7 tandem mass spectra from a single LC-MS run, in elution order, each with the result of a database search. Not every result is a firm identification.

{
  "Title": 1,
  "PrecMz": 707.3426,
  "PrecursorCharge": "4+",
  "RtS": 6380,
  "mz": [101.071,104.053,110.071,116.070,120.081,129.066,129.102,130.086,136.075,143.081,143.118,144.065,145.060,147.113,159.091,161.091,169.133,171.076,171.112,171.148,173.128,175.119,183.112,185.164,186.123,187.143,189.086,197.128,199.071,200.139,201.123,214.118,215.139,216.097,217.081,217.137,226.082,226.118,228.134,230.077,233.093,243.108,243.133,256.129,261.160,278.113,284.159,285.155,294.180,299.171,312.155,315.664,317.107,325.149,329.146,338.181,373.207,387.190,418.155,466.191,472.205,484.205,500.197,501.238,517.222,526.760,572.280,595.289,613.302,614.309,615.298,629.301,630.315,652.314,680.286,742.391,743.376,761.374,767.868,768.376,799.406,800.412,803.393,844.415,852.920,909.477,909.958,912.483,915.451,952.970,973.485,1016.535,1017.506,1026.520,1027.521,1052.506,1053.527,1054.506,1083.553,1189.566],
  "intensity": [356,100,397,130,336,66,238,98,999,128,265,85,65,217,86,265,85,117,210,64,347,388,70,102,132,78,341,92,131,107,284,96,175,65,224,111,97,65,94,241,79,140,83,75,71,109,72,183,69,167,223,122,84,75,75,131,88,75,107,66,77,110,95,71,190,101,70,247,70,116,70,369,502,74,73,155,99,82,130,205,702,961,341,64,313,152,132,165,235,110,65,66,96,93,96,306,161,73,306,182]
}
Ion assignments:
101.071,immonium Q
104.053,immonium M
110.071,immonium H
136.075,immonium Y
143.118,internal VA-CO
161.091,a2
171.076,b2-H2O
171.112,internal VA
173.128,internal SL-CO
175.119,y1
183.112,internal SL-H2O
186.123,internal NV-CO
189.086,b2
201.123,internal SL
214.118,internal NV
216.097,internal QS
226.118,internal PQ
230.077,internal DN
233.093,internal TM
243.108,internal NQ
278.113,internal YN
315.664,y5 2+
317.107,internal SDN
329.146,internal DNV
418.155,b4
500.197,b5-NH3
517.222,b5
526.760,y9 2+
595.289,y10 2+
613.302,y5-NH3
630.315,y5
680.286,b6
767.868,y13 2+
768.376,y13 2+ isotope
800.412,y7
803.393,y14 2+
844.415,y15-NH3 2+
852.920,y15 2+
909.477,y16 2+
915.451,y8
952.970,y17 2+
1052.506,y9
1189.566,y10
Best hit: TSDNVYNQSLVATMIHHN[+0.9840]GLPQTER
Estimated confidence: high
Not ruled out: none close
Modifications: deamidation on N18
Backbone bonds with an ion: 15 of 24
Stretches of unproven order: T1-S2, D3-N4, N7-Q8, T13-I15, G19-L20, P21-E24

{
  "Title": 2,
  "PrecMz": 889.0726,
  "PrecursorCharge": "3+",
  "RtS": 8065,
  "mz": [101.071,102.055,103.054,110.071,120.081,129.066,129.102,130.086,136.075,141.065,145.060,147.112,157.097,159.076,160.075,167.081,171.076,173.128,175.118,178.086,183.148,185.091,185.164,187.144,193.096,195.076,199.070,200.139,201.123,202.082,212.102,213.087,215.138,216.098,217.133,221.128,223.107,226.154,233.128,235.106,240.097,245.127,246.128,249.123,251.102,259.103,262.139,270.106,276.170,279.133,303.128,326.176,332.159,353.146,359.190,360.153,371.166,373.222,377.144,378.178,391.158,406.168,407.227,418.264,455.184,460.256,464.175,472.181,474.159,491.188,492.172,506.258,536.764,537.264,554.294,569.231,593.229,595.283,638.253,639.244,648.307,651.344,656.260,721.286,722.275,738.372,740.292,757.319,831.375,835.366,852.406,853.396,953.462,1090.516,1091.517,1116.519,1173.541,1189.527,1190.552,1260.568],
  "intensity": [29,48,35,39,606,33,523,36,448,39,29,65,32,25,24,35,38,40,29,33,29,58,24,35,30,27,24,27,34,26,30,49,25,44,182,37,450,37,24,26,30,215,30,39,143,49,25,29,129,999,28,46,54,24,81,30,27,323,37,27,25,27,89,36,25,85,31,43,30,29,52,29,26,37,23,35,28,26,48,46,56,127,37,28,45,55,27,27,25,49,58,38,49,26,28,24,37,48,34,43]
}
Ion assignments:
102.055,immonium E
120.081,immonium F
136.075,immonium Y
141.065,internal GT-H2O
145.060,internal SG
157.097,internal SP-CO
159.076,internal GT
167.081,internal SP-H2O
185.091,internal SP
187.144,internal TI-CO
202.082,internal NS
215.138,internal TI
216.098,internal TN
217.133,internal PF-CO
221.128,internal FT-CO
223.107,a2
226.154,internal KP
235.106,internal FS
245.127,internal PF
249.123,internal FT
251.102,b2
259.103,internal SGN
276.170,internal FK
279.133,y2
303.128,internal TNS
326.176,y5 2+
332.159,internal SPF
373.222,internal PFK
377.144,b4-H2O
406.168,internal SGNF
407.227,y3
491.188,b5-H2O
492.172,b5-NH3
537.264,y4-NH3
554.294,y4
638.253,b6-H2O
639.244,b6-NH3
651.344,y5
656.260,b6
738.372,y6
740.292,b7-NH3
757.319,b7
852.406,y7
953.462,y8
1116.519,y9
1173.541,y10
1260.568,y11
Best hit: SYSGNFTIGTETFSGYTNSPFKPY
Estimated confidence: high
Not ruled out: none close
Modifications: none
Backbone bonds with an ion: 13 of 23
Stretches of unproven order: S1-Y2, S3-F6, I8-F13, P23-Y24

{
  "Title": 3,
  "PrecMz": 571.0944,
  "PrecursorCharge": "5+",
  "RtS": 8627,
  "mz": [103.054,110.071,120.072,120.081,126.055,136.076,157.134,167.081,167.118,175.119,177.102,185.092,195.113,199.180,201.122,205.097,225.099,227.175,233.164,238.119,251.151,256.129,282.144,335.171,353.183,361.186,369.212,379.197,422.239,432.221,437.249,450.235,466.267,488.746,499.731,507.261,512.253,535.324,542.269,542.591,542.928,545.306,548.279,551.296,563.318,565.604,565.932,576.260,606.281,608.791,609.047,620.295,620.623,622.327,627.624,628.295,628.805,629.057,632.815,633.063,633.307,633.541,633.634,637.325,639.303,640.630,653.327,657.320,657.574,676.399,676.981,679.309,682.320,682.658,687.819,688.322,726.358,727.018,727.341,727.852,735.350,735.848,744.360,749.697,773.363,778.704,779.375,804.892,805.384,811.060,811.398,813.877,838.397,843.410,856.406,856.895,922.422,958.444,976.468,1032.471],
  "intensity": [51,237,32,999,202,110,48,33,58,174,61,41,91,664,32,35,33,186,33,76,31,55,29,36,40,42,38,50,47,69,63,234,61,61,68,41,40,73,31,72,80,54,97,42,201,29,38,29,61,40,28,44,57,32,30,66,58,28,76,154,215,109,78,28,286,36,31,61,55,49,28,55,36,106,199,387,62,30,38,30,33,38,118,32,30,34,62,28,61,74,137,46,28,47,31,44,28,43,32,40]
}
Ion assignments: no assignments
Best hit: unidentified

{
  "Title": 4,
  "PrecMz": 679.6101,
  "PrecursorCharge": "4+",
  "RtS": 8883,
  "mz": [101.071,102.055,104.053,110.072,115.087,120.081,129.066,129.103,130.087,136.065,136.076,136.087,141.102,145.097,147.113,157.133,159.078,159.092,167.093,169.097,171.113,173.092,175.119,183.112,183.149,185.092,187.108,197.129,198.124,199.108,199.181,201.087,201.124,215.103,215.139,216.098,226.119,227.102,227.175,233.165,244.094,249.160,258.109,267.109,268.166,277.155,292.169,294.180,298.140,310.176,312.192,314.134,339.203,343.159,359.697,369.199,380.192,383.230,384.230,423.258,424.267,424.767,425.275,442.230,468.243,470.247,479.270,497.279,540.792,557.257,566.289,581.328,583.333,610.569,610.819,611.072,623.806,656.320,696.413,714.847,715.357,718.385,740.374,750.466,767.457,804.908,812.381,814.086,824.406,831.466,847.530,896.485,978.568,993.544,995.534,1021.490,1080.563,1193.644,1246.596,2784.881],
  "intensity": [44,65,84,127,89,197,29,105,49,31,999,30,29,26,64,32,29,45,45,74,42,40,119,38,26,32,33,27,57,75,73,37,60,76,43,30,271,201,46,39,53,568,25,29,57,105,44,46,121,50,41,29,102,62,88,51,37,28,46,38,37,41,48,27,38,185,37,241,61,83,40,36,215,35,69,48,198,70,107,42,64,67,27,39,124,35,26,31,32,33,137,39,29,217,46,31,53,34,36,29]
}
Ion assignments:
101.071,immonium Q
102.055,immonium E
110.072,immonium H
136.076,immonium Y
173.092,internal EA-CO
175.119,y1
183.112,internal LS-H2O
185.092,internal SP
197.129,internal IT-H2O
198.124,internal PQ-CO
199.108,internal PE-CO
199.181,internal LL-CO
201.087,internal EA
201.124,internal LS
215.139,internal IT
216.098,internal EN-CO
226.119,internal PQ
227.102,internal PE
227.175,internal LL
244.094,internal EN
249.160,a2
267.109,internal EH
277.155,b2
292.169,y4 2+
298.140,internal PEA
314.134,internal SPE
339.203,internal LPQ
369.199,y2
380.192,internal LEH
384.230,y6 2+
470.247,y3
497.279,y8 2+
540.792,y9 2+
581.328,internal PQLLE
583.333,y4
610.569,y21 4+
610.819,y21 4+ isotope
611.072,y21 4+ 2nd isotope
696.413,y5
718.385,internal PQLLEH
740.374,y13 2+
767.457,y6
804.908,y14 2+
896.485,y7
993.544,y8
1080.563,y9
1193.644,y10
Best hit: YLPQLLEHIENGDLSPEAIITH[+57.0215]R
Estimated confidence: fairly high
Not ruled out: none close
Modifications: carbamidomethylation on H22
Backbone bonds with an ion: 13 of 22
Stretches of unproven order: Y1-L2, P3-I9, N11-D13

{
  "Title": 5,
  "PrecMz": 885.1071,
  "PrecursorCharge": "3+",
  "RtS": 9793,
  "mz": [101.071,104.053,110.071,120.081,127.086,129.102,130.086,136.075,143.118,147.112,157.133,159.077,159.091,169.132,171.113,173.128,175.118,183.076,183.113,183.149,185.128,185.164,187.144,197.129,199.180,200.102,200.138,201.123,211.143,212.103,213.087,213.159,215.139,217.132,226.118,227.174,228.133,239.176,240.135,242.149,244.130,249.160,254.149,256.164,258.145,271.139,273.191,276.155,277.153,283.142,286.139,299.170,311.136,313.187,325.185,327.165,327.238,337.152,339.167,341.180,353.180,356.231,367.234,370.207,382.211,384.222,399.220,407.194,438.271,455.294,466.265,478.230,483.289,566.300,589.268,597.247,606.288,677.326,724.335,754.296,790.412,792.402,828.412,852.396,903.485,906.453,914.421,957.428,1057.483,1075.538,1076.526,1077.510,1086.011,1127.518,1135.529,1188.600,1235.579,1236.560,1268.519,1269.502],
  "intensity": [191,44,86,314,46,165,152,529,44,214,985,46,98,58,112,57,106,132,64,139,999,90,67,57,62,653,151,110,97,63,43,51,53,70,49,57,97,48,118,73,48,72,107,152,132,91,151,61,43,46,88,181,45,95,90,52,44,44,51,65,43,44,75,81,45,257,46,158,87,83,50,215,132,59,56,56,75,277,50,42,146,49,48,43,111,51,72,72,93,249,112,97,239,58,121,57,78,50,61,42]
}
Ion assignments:
101.071,immonium Q
104.053,immonium M
129.102,y1-H2O
130.086,y1-NH3
143.118,internal IG-CO
147.112,y1
157.133,a2
159.077,internal SA
171.113,internal IG
173.128,internal SI-CO
183.113,internal SI-H2O
185.128,b2
187.144,internal TI-CO
197.129,internal TI-H2O
199.180,internal LI-CO
200.102,internal AQ
200.138,internal QV-CO
201.123,internal SI
215.139,internal TI
226.118,internal VGS-H2O
227.174,internal LI
228.133,internal QV
244.130,internal VGS
256.164,b3
258.145,y2-H2O
271.139,internal AQA
276.155,y2
286.139,internal IGD
299.170,internal AQV
313.187,internal IAQ
339.167,y6 2+
384.222,b4
399.220,internal IGDL
407.194,y3
455.294,a5
466.265,b5-NH3
478.230,y4
483.289,b5
589.268,y5-NH3
606.288,y5
677.326,y6
790.412,y7
903.485,y8
1075.538,y10
1077.510,y21-NH3 2+
1086.011,y21 2+
Best hit: AIAQVGSISANSDQTIGDLIAQAMEK + a sodium ion in place of a proton (+21.982 Da) (site open)
Estimated confidence: fairly high
Not ruled out: none close

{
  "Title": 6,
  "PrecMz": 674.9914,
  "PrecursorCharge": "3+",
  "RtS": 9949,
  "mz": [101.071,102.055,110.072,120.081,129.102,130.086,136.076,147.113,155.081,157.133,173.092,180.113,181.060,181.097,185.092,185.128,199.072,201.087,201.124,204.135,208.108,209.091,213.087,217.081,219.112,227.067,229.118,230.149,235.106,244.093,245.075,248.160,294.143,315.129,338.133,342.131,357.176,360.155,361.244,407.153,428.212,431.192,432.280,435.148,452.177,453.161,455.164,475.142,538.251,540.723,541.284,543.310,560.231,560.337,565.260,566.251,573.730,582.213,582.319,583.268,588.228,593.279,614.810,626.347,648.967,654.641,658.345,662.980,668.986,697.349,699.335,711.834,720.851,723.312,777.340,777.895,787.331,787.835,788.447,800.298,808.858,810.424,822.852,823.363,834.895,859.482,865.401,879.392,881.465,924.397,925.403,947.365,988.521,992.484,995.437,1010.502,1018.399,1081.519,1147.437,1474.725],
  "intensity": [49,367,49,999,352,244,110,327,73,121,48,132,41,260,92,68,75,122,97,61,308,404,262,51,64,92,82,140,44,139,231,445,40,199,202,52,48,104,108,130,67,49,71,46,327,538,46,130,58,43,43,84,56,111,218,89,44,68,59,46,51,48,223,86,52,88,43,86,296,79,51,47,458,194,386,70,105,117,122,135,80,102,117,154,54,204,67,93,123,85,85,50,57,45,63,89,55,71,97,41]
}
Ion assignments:
101.071,a1
102.055,immonium E
120.081,immonium F
129.102,y1-H2O
130.086,y1-NH3
147.113,y1
157.133,internal AI-CO
173.092,internal AE-CO
185.092,internal PD-CO
185.128,internal AI
201.087,internal AE
201.124,internal DI-CO
208.108,b2-H2O
209.091,b2-NH3
213.087,internal PD
217.081,internal ED-CO
219.112,internal FA
227.067,internal ED-H2O
229.118,internal DI
230.149,y2-H2O
245.075,internal ED
248.160,y2
338.133,b3-NH3
342.131,internal PED
360.155,internal PDF
361.244,y3
431.192,internal PDFA
432.280,y4
452.177,b4-H2O
453.161,b4-NH3
541.284,y10 2+
543.310,y5-NH3
560.231,internal PDFAE
560.337,y5
565.260,b5-H2O
566.251,b5-NH3
583.268,b5
614.810,y11 2+
668.986,precursor-H2O 3+
697.349,y6
711.834,y13-H2O 2+
720.851,y13 2+
777.340,b7-H2O
810.424,y7
834.895,y15 2+
881.465,y8
924.397,b8-H2O
925.403,b8-NH3
992.484,y9-H2O
995.437,b9-H2O
1010.502,y9
Best hit: QPEDIPDFAEAIDQALTK with a sodium ion in place of a proton (+21.982 Da) (unlocalised)
Estimated confidence: fairly high
Not ruled out: none close

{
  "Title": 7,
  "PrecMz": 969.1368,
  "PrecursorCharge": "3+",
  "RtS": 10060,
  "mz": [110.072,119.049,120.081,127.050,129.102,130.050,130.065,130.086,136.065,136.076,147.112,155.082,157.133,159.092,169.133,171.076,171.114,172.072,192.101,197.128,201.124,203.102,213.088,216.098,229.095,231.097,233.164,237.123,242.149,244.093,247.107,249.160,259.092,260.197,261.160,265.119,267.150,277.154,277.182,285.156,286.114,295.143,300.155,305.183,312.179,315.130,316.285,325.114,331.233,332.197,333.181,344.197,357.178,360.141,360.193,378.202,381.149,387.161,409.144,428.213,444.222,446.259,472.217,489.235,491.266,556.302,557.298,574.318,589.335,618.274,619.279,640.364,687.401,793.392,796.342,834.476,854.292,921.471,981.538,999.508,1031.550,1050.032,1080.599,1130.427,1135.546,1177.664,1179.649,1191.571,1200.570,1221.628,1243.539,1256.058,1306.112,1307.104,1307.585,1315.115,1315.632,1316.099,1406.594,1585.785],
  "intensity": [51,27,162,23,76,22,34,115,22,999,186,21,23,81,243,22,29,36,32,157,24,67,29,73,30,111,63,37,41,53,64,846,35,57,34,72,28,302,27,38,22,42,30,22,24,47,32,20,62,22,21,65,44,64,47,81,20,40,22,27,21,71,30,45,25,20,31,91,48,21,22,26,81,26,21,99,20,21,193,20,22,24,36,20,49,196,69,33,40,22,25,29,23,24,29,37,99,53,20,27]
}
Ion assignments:
120.081,immonium F
129.102,y1-H2O
130.086,y1-NH3
136.076,immonium Y
147.112,y1
159.092,immonium W
169.133,internal PV-CO
172.072,internal GN
197.128,internal PV
203.102,internal TE-CO
213.088,internal TE-H2O
216.098,internal NT
231.097,internal TE
233.164,internal FI-CO
237.123,internal YT-CO
242.149,internal IQ
244.093,internal QD
247.107,internal YT-H2O
249.160,a2
259.092,internal EE
260.197,y2
261.160,internal FI
265.119,internal YT
267.150,internal FF-CO
277.154,b2
286.114,internal GNN
295.143,internal FF
300.155,internal DAI
315.130,internal QDA
331.233,y3
344.197,internal PVF
357.178,internal IQD
360.141,internal TEE
360.193,b3-H2O
378.202,b3
387.161,internal GNNT
428.213,internal IQDA
446.259,y4
489.235,b4-H2O
491.266,y8 2+
556.302,y5-H2O
557.298,y5-NH3
574.318,y5
589.335,y10 2+
618.274,b5-H2O
687.401,y6
834.476,y7
981.538,y8
1050.032,y18 2+
1080.599,y9
1130.427,b9
1135.546,y20 2+
1177.664,y10
1191.571,y21-NH3 2+
1243.539,b10
1306.112,y23-H2O 2+
1315.115,y23 2+
Best hit: IYTEEGNWDLVGNNTPVFFIQDAIK and a sodium ion in place of a proton (+21.982 Da), position not fixed by the fragments
Estimated confidence: fairly high
Not ruled out: none close

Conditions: Protease used: trypsin. These are HCD spectra acquired on Q Exactive.